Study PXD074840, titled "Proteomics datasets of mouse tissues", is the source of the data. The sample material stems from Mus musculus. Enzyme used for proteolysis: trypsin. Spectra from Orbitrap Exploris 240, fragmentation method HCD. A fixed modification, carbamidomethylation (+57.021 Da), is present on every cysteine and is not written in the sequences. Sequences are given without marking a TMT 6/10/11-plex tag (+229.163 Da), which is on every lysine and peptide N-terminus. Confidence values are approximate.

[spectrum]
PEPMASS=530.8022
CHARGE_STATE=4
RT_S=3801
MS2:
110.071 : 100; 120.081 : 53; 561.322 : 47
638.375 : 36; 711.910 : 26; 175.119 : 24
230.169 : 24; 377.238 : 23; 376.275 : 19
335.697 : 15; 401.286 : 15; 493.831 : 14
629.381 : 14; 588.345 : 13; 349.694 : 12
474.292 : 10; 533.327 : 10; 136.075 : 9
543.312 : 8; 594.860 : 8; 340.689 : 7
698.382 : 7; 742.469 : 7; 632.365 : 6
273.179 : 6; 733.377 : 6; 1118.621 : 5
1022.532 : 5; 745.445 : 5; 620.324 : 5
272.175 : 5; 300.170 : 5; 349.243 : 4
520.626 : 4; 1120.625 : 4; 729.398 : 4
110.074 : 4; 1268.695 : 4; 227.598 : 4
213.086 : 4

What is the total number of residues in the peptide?
Residue count: 14.

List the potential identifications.
FPSHFSSDLKDLLR (confidence 99%)

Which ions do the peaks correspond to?
* 175.119 = y1
* 401.286 = y3
* 493.831 = y6++
* 594.860 = y8++
* 638.375 = y9++
* 711.910 = y10++
* 520.626 = y11+++
* 377.238 = b1
* 474.292 = b2
* 561.322 = b3
* 698.382 = b4
* 349.694 = b4++
* 543.312 = b3-H2O
* 340.689 = b4-H2O++
* 349.243 = a1
* 533.327 = a3
* 110.071 = H immonium
* 120.081 = F immonium
* 230.169 = tag ion

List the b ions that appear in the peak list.
b1, b2, b3 and b4.

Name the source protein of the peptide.
cAMP-dependent protein kinase catalytic subunit alpha (Prkaca, P05132), residues 258 to 271 (shared; other genes: 1).

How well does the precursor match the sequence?
Calc. m/z 530.8031, error -1.6 ppm.